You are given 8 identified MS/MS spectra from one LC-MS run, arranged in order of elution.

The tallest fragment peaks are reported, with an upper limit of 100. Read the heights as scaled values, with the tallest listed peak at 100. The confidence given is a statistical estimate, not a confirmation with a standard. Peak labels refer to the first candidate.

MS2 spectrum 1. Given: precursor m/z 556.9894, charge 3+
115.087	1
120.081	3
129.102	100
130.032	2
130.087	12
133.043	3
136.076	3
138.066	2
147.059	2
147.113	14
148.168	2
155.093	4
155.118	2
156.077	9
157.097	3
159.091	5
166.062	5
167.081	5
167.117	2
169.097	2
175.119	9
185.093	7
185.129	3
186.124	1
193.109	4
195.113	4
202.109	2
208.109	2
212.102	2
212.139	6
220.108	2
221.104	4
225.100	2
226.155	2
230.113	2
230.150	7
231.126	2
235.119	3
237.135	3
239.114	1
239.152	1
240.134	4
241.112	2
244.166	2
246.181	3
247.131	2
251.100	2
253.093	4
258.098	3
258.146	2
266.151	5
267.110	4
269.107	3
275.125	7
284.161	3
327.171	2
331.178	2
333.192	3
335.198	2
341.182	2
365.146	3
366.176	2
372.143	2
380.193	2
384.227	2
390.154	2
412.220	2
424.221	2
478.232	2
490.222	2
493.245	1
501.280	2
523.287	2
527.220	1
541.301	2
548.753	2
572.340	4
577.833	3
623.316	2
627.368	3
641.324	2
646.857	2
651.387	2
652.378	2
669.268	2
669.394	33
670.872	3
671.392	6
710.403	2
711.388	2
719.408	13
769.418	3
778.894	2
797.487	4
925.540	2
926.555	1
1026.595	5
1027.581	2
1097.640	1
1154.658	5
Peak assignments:
y1-H2O	129.102
y1-NH3	130.087
y1	147.113
int. GAT-H2O	212.102
b2-H2O	212.139
int. GAT	230.113
b2	230.150
y2	246.181
int. PSV-H2O	266.151
int. PSV	284.161
y6^2	335.198
int. PSVG	341.182
int. PSVGA	412.220
int. PPTQ	424.221
int. PPTQV	523.287
y5	572.340
y11^2	577.833
y12^2	627.368
y6-H2O	651.387
y6-NH3	652.378
y6	669.394
y13^2	670.872
y14-H2O^2	710.403
b14^2	711.388
y14^2	719.408
y7	797.487
y8	925.540
y9	1026.595
y10	1097.640
y11	1154.658
Assignment: TKPSVGATQKPPTQVK with an M+2 precursor
Certainty: firm
Bonds covered: 12 of 15
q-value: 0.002

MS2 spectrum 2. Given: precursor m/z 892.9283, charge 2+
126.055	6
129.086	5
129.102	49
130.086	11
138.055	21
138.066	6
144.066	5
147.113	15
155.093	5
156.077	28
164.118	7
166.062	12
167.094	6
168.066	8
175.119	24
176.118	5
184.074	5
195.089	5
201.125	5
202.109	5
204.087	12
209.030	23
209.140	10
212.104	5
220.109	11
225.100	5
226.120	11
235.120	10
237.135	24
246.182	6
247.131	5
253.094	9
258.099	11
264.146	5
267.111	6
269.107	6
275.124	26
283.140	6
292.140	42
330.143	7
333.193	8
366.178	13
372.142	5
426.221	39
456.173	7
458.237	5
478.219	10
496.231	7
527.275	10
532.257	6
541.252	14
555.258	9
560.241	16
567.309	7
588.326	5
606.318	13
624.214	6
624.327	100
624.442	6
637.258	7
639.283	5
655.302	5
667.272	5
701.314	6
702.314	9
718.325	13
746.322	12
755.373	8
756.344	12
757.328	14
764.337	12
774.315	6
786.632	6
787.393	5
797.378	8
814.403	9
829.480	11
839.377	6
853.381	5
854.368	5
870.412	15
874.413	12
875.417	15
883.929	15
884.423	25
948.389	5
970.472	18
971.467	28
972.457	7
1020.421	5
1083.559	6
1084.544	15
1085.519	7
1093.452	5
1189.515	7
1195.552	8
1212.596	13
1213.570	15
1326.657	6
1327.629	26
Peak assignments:
y1	175.119
b4	330.143
y3	426.221
b5	458.237
y4	541.252
b6-NH3	555.258
y11-H2O^2	655.302
b7	701.314
y6	757.328
b8-NH3	797.378
b8	814.403
y7-NH3	853.381
y7	870.412
prec-H2O^2	883.929
prec-NH3^2	884.423
y8	971.467
y9	1084.544
y10-H2O	1195.552
y10	1213.570
y11	1327.629
Assignment: GTGNKNEITITN(deam)DHNR
Certainty: good
Error: -1.6 ppm
Bonds covered: 10 of 15
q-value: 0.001

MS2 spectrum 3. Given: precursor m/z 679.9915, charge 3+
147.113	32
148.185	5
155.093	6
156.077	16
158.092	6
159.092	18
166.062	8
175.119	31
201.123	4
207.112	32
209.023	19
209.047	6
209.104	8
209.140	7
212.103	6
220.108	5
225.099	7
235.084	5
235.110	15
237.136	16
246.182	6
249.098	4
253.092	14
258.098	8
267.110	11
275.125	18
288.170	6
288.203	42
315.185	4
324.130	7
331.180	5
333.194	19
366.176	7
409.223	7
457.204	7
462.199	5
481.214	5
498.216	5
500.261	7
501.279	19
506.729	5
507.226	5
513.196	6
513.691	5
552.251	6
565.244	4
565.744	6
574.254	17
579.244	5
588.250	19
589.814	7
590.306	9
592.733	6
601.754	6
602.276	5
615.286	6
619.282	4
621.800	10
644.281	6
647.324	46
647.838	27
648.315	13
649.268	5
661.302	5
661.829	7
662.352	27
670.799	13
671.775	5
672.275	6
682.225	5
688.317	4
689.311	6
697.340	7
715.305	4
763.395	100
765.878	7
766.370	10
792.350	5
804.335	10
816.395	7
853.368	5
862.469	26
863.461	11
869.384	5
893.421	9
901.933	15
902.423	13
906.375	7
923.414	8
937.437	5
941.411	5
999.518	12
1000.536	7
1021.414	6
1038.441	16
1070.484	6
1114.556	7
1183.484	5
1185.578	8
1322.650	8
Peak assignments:
y1-NH3	158.092
y1	175.119
int. VT	201.123
a2	207.112
int. HA	209.104
int. HV-CO	209.140
int. DH-CO	225.099
b2	235.110
int. HV	237.136
int. DH	253.092
y2	288.203
int. HAD	324.130
y9^2	500.261
b5	507.226
b11-H2O^2	579.244
b11^2	588.250
b6	644.281
y12^2	661.829
y6	662.352
b13^2	688.317
y13^2	697.340
b7	715.305
y7	763.395
y14^2	765.878
y15^2	816.395
y8	862.469
y17-NH3^2	893.421
y17^2	901.933
b9-NH3	906.375
b9	923.414
y18^2	937.437
y9	999.518
b10-NH3	1021.414
b10	1038.441
y10	1114.556
y11	1185.578
y12	1322.650
Assignment: YAGNTHAHADHVTGTSELR with an M+1 precursor
Certainty: firm
Bonds covered: 14 of 18
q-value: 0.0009

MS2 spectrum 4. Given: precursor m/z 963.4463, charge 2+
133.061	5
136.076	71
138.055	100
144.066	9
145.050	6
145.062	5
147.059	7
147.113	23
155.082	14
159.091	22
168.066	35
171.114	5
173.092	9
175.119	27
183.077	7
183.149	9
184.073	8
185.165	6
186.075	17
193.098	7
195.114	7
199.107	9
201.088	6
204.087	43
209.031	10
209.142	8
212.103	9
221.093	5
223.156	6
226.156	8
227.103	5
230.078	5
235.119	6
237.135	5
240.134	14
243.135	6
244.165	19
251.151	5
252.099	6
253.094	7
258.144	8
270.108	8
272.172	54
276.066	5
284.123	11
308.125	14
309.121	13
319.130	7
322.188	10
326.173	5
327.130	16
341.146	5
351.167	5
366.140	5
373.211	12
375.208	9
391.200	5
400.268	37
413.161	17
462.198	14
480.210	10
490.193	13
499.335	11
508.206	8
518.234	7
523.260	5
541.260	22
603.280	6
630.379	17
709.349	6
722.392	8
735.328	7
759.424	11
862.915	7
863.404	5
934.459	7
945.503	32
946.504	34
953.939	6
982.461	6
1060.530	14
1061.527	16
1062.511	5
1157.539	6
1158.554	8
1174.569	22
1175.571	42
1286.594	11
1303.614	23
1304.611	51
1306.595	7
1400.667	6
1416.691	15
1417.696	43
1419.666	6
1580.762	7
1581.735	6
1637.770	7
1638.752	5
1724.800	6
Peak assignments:
immonium Y	136.076
int. SG	145.062
immonium W	159.091
a2	173.092
y1	175.119
b2-H2O	183.077
int. GY-CO	193.098
b2	201.088
int. GY	221.093
int. KP	226.156
int. LE	243.135
b3-H2O	270.108
y2	272.172
int. SGY	308.125
b4-H2O	327.130
y3	400.268
a5	480.210
b5-H2O	490.193
y4	499.335
b5	508.206
b6-H2O	603.280
y5	630.379
y11^2	709.349
y6	759.424
y14^2	862.915
y7	945.503
y7 M+1	946.504
prec-H2O^2	953.939
y8	1060.530
y8 M+1	1061.527
y9-H2O	1157.539
y9-NH3	1158.554
y9	1175.571
y10-H2O	1286.594
y10	1304.611
y11-NH3	1400.667
y11	1417.696
y12	1580.762
y13	1637.770
y14	1724.800
Assignment: EASGYLEN(deam)DWEMVKPR with an M+1 precursor
Certainty: good
Bonds covered: 14 of 15

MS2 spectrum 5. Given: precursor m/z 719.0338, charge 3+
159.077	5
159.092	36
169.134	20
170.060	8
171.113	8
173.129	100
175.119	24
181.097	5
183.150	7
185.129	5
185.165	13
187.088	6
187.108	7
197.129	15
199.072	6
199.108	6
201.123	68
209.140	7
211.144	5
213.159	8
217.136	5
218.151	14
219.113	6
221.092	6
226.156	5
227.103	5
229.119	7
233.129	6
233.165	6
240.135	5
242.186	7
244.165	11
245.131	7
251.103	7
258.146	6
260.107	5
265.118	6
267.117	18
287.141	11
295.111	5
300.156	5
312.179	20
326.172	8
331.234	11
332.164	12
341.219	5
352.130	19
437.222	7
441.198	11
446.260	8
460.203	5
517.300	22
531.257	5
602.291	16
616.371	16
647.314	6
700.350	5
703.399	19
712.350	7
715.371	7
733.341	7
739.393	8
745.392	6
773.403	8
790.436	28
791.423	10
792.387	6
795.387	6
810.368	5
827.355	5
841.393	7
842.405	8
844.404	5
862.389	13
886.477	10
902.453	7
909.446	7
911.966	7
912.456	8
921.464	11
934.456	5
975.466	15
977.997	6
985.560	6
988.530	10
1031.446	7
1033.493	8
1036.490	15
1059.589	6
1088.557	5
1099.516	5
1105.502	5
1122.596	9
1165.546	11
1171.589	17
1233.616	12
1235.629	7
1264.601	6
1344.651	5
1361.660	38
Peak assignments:
a2	173.129
b2	201.123
y2	218.151
int. SVA-H2O	240.135
int. SVA	258.146
int. ADI	300.156
int. PVE	326.172
y3	331.234
b3	332.164
int. MYG	352.130
b8-NH3^2	437.222
int. PVED	441.198
y4	446.260
y5	517.300
y6	616.371
b6-H2O	647.314
y7	703.399
y14^2	745.392
y8-NH3	773.403
y8	790.436
y17^2	911.966
y9	921.464
y10	1036.490
y11	1165.546
b11	1233.616
y12	1264.601
y13-NH3	1344.651
y13	1361.660
Assignment: SLMYGLKPVEDMSSVADIAK with an M+1 precursor
Certainty: firm
Bonds covered: 15 of 19
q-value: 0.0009

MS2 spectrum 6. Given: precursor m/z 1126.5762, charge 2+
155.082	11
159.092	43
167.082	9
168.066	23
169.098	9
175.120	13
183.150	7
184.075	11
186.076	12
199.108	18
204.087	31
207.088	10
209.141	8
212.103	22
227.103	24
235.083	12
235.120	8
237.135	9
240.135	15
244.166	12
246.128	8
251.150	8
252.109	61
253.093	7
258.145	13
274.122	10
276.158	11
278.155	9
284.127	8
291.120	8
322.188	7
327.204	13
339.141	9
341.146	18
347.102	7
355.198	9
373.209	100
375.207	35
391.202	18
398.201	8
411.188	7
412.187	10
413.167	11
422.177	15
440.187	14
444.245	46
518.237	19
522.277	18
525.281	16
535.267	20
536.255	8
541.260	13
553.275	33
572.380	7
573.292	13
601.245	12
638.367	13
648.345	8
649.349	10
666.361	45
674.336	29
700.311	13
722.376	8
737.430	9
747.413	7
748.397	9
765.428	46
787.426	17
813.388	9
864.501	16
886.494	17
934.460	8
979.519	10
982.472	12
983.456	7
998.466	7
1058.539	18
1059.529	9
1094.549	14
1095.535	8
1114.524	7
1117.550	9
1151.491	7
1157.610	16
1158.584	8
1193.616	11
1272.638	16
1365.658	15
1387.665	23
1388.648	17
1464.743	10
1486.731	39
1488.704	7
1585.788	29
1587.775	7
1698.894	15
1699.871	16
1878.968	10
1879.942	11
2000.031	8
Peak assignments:
int. AP	169.098
int. PE-CO	199.108
int. PE	227.103
b2-NH3	235.083
b2	252.109
y2-H2O	258.145
y2	276.158
b3	339.141
y3-H2O	355.198
y3	373.209
b4-H2O	422.177
b4	440.187
y4	444.245
a5	525.281
b5-H2O	535.267
b5-NH3	536.255
b5	553.275
y5	573.292
a6	638.367
b6-H2O	648.345
b6-H2O M+1	649.349
b6	666.361
y6	674.336
a7	737.430
b7-H2O	747.413
b7-NH3	748.397
b7	765.428
y7	787.426
b8	864.501
y8	886.494
b9	979.519
y10	1058.539
b10	1094.549
prec-NH3^2	1117.550
y11	1157.610
b11	1193.616
y12	1272.638
b13	1365.658
y13	1387.665
b14	1464.743
y14	1486.731
y15	1585.788
y16	1698.894
b18	1878.968
y19	2000.031
Assignment: HNSTLLVVDDVGDVLTEAPEK with an M+1 precursor
Certainty: firm
Bonds covered: 17 of 20
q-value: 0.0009

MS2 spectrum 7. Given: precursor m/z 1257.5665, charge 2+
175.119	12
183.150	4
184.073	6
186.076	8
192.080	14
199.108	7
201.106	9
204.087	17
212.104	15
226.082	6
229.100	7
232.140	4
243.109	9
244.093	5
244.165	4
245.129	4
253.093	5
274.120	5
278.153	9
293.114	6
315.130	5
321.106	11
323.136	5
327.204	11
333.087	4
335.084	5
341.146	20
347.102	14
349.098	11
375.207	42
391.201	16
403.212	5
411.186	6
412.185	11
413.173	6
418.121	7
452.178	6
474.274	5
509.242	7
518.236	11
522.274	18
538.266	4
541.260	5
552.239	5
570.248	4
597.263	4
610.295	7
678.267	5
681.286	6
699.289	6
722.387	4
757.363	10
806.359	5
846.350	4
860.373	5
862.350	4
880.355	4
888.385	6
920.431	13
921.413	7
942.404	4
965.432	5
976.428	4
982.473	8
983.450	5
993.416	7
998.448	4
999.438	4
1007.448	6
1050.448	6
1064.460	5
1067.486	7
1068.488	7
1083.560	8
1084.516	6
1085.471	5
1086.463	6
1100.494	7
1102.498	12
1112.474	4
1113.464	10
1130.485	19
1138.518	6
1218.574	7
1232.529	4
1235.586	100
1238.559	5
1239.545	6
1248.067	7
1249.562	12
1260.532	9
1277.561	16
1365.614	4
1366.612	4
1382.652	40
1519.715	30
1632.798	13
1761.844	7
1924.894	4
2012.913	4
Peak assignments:
y1	175.119
b2-NH3	226.082
y2	232.140
b2	243.109
int. FP	245.129
int. YE	293.114
int. YFT	412.185
y4	509.242
y5	610.295
y6	757.363
b8	880.355
y7	920.431
a9	965.432
b9	993.416
y8	1067.486
y8 M+1	1068.488
a10	1102.498
b10-H2O	1112.474
b10-NH3	1113.464
b10	1130.485
y9	1138.518
y10-NH3	1218.574
y10	1235.586
prec-NH3^2	1248.067
a11	1249.562
b11-NH3	1260.532
b11	1277.561
y11-NH3	1365.614
y11-NH3 M+1	1366.612
y11	1382.652
y12	1519.715
y13	1632.798
y14	1761.844
y15	1924.894
Assignment: NQNGSSYELHFPAFYFTNYGR with an M+2 precursor
Certainty: firm
Bonds covered: 15 of 20
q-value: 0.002

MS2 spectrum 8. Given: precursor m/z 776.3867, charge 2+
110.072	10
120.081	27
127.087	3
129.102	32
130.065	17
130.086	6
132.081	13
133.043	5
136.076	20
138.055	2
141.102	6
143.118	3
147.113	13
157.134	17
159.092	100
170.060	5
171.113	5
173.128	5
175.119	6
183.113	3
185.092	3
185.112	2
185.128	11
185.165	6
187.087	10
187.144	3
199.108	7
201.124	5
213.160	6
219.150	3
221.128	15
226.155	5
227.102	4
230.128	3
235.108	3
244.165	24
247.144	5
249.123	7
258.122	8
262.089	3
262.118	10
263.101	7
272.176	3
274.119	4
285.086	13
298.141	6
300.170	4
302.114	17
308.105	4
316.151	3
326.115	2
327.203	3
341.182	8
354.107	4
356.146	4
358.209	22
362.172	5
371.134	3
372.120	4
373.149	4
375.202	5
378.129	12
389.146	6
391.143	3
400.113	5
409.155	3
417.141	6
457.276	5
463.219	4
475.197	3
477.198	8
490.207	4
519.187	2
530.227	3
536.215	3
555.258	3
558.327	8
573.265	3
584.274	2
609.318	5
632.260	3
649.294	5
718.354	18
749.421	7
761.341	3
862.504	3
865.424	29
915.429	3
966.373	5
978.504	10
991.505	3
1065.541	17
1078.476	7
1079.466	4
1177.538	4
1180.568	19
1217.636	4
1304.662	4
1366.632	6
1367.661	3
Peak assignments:
immonium F	120.081
y1-H2O	129.102
y1-NH3	130.086
immonium C(cam)	133.043
y1	147.113
a2	157.134
immonium W	159.092
int. SL-CO	173.128
int. SL-H2O	183.113
b2	185.128
int. SL	201.124
y2-H2O	226.155
int. AW-CO	230.128
y2	244.165
int. AW	258.122
int. WD-CO	274.119
int. DSL-H2O	298.141
int. WD	302.114
int. FC(cam)	308.105
int. DSL	316.151
y3-NH3	341.182
y3	358.209
int. WDS-H2O	371.134
int. AWD	373.149
int. WDS	389.146
int. FC(cam)T-H2O	391.143
int. FC(cam)T	409.155
y4	457.276
int. DSLF	463.219
int. C(cam)TVN	475.197
b5-H2O	555.258
y5	558.327
b5	573.265
y6	718.354
y7	865.424
y8	978.504
y9	1065.541
y10	1180.568
y11	1366.632
Assignment: IAWDSLFC(cam)TVNPK with an M+1 precursor
Certainty: firm
Bonds covered: 11 of 12
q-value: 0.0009

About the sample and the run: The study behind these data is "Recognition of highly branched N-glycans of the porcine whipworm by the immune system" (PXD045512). Organism: Trichuris suis. The digest was prepared with trypsin. The mass spectrometer used for acquisition was Q Exactive.